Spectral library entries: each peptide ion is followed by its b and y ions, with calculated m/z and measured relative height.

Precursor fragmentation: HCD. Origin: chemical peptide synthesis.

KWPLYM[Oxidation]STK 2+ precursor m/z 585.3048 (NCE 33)
    [1041.507:9] [y8]
    [855.428:90] [y7]
    [758.375:7] [y6]
    [645.291:11] [y5]
    [482.228:7] [y4]
    [428.218:8] [y7++]
    [335.193:5] [y3]
    [315.182:12] [b2]
    [147.113:100] [y1]

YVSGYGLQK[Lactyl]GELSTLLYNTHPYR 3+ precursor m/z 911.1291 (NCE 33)
    [1863.960:10] [y15]
    [1663.844:42] [y14]
    [1606.822:8] [y13]
    [1477.780:27] [y12]
    [1367.684:4] [b12]
    [1364.696:52] [y11]
    [1277.664:34] [y10]
    [1254.600:5] [b11]
    [1235.124:16] [y21++]
    [1176.616:29] [y9]
    [1163.097:5] [y19++]
    [1081.566:38] [y18++]
    [1068.536:6] [b9]
    [1063.532:72] [y8]
    [1053.055:3] [y17++]
    [996.513:13] [y16++]
    [950.448:89] [y7]
    [932.484:13] [y15++]
    [868.420:4] [b8]
    [832.426:15] [y14++]
    [787.385:55] [y6]
    [740.361:4] [b7]
    [682.852:3] [y11++]
    [673.342:16] [y5]
    [639.336:3] [y10++]
    [572.294:27] [y4]
    [570.256:5] [b5]
    [532.270:3] [y8++]
    [475.728:6] [y7++]
    [435.235:100] [y3]
    [407.193:6] [b4]
    [350.171:11] [b3]
    [338.182:6] [y2]
    [286.651:3] [y4++]
    [263.139:38] [b2]
    [175.119:74] [y1]

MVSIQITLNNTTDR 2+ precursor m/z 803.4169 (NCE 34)
    [1175.601:22] [y10]
    [1047.543:27] [y9]
    [934.459:35] [y8]
    [833.411:24] [y7]
    [720.327:22] [y6]
    [688.362:14] [y12++]
    [318.148:29] [b3]
    [290.146:9] [y2]
    [231.116:25] [b2]
    [175.119:100] [y1]

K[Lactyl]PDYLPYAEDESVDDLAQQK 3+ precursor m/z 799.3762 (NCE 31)
    [1809.770:1] [b15]
    [1480.648:2] [b12]
    [1393.616:3] [b11]
    [1264.573:10] [b10]
    [1247.575:4] [y11]
    [1149.546:9] [b9]
    [1132.548:6] [y10]
    [1020.504:30] [b8]
    [1003.505:17] [y9]
    [997.449:6] [b17++]
    [949.467:33] [b7]
    [916.473:21] [y8]
    [905.389:1] [b15++]
    [854.389:1] [y15++]
    [847.875:2] [b14++]
    [817.405:65] [y7]
    [786.403:11] [b6]
    [740.828:6] [b12++]
    [724.331:10] [y13++]
    [702.378:29] [y6]
    [689.350:100] [b5]
    [587.351:25] [y5]
    [566.778:4] [y10++]
    [510.755:5] [b8++]
    [475.237:12] [b7++]
    [474.267:39] [y4]
    [413.203:5] [b3]
    [403.230:29] [y3]
    [393.705:22] [b6++]
    [345.179:21] [b5++]
    [298.176:6] [b2]
    [275.171:26] [y2]
    [202.119:6] [y3++]
    [147.113:32] [y1]
    [138.089:2] [y2++]

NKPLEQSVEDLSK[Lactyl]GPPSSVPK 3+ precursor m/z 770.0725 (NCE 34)
    [1598.827:5] [y15]
    [1340.669:16] [b12]
    [1283.684:5] [y12]
    [1253.637:16] [b11]
    [1168.657:4] [y11]
    [1140.553:29] [b10]
    [1055.573:25] [y10]
    [1025.526:4] [b9]
    [968.541:29] [y9]
    [896.484:10] [b8]
    [799.407:6] [b14++]
    [797.415:7] [b7]
    [768.425:100] [y8]
    [711.404:76] [y7]
    [710.383:6] [b6]
    [614.351:20] [y6]
    [582.325:6] [b5]
    [570.780:5] [b10++]
    [517.298:5] [y5]
    [484.774:8] [y9++]
    [453.282:3] [b4]
    [356.205:13] [y7++]
    [343.234:5] [y3]
    [244.166:71] [y2]
    [243.145:12] [b2]
    [147.113:17] [y1]

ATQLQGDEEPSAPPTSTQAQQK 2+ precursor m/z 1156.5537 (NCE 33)
    [1340.680:36] [y13]
    [1156.596:50] [y11]
    [1085.559:100] [y10]
    [988.506:9] [y9]
    [790.405:10] [y7]
    [703.373:8] [y6]
    [301.151:21] [b3]